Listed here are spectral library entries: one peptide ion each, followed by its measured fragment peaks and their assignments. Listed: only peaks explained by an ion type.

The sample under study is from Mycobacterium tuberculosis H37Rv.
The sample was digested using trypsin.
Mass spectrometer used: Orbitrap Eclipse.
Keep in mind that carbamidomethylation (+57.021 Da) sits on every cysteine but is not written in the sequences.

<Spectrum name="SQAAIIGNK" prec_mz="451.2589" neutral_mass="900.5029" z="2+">
<peaks>
<peak x="129.102" i="87" annotation="y1-H2O"/>
<peak x="130.086" i="19" annotation="y1-NH3"/>
<peak x="147.113" i="41" annotation="y1"/>
<peak x="216.098" i="84" annotation="b2"/>
<peak x="261.156" i="26" annotation="y2"/>
<peak x="287.135" i="28" annotation="b3"/>
<peak x="318.177" i="98" annotation="y3"/>
<peak x="431.261" i="76" annotation="y4"/>
<peak x="544.345" i="31" annotation="y5"/>
<peak x="615.382" i="33" annotation="y6"/>
<peak x="686.419" i="100" annotation="y7"/>
<peak x="797.451" i="23" annotation="y8-NH3"/>
</peaks>
</Spectrum>
How sure: 99%

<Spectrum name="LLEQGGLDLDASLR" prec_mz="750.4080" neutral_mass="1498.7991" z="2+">
<peaks>
<peak x="171.113" i="15" annotation="int. GL"/>
<peak x="175.119" i="57" annotation="y1"/>
<peak x="199.181" i="72" annotation="a2"/>
<peak x="227.176" i="43" annotation="b2"/>
<peak x="240.098" i="21" annotation="int. EQ-H2O"/>
<peak x="243.135" i="12" annotation="int. LE"/>
<peak x="258.109" i="10" annotation="int. EQ"/>
<peak x="288.203" i="42" annotation="y2"/>
<peak x="356.219" i="11" annotation="b3"/>
<peak x="375.237" i="14" annotation="y3"/>
<peak x="446.273" i="40" annotation="y4"/>
<peak x="466.267" i="12" annotation="b4-H2O"/>
<peak x="484.273" i="14" annotation="b4"/>
<peak x="561.302" i="28" annotation="y5"/>
<peak x="563.800" i="19" annotation="y11-H2O^2+"/>
<peak x="674.383" i="40" annotation="y6"/>
<peak x="741.402" i="18" annotation="prec-H2O^2+"/>
<peak x="789.411" i="59" annotation="y7"/>
<peak x="902.496" i="19" annotation="y8"/>
<peak x="959.516" i="44" annotation="y9"/>
<peak x="1016.538" i="100" annotation="y10"/>
<peak x="1127.568" i="28" annotation="y11-NH3"/>
<peak x="1144.599" i="36" annotation="y11"/>
<peak x="1273.644" i="40" annotation="y12"/>
</peaks>
</Spectrum>
How sure: 99%

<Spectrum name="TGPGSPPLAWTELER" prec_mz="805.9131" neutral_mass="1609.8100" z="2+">
<peaks>
<peak x="155.081" i="5" annotation="int. GP"/>
<peak x="175.118" i="9" annotation="y1"/>
<peak x="212.103" i="5" annotation="int. GPG"/>
<peak x="224.102" i="7" annotation="int. PGS-H2O"/>
<peak x="242.113" i="6" annotation="int. PGS"/>
<peak x="382.172" i="15" annotation="b5-H2O"/>
<peak x="400.180" i="4" annotation="b5"/>
<peak x="417.244" i="4" annotation="y3"/>
<peak x="479.226" i="3" annotation="b6-H2O"/>
<peak x="557.797" i="7" annotation="y9^2+"/>
<peak x="606.326" i="92" annotation="y10^2+"/>
<peak x="640.840" i="3" annotation="y11-H2O^2+"/>
<peak x="647.338" i="8" annotation="y5"/>
<peak x="726.879" i="13" annotation="y13^2+"/>
<peak x="796.905" i="12" annotation="prec-H2O^2+"/>
<peak x="833.419" i="14" annotation="y6"/>
<peak x="904.454" i="15" annotation="y7"/>
<peak x="1017.539" i="6" annotation="y8"/>
<peak x="1114.590" i="34" annotation="y9"/>
<peak x="1211.643" i="100" annotation="y10"/>
<peak x="1298.675" i="11" annotation="y11"/>
<peak x="1355.685" i="6" annotation="y12"/>
</peaks>
</Spectrum>
How sure: 99%